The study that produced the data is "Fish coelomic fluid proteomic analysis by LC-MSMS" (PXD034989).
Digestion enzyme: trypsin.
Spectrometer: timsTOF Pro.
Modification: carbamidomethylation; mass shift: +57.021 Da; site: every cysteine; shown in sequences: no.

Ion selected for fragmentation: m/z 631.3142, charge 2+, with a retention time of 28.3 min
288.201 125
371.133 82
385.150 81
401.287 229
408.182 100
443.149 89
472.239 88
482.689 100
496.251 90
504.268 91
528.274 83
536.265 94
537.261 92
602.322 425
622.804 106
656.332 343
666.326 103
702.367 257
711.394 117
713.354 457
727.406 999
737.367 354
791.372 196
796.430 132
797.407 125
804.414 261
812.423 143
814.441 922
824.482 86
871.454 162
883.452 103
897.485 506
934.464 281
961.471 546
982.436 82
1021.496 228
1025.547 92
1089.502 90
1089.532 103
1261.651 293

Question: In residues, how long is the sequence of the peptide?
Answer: 11 residues long.

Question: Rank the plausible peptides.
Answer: ATQM(ox)SPNDILR (very strong, 99%)

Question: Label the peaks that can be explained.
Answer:
- y2 +LR, 288.201
- y3 +I, 401.287
- y6 +PND, 727.406
- y7 +S, 814.441
- y8 +M(ox), 961.471
- y9 +Q, 1089.532
- y7-H2O, 796.430
- y7-NH3, 797.407
- y8-H2O++, 472.239
- y9-H2O++, 536.265
- p-NH3++, 622.804

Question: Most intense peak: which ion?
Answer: The ion observed at m/z 727.406 is y6. It represents the last 6 residues (PNDILR), charge 1+.

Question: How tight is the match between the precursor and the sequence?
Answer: Expected m/z 631.3139; deviation +0.5 ppm.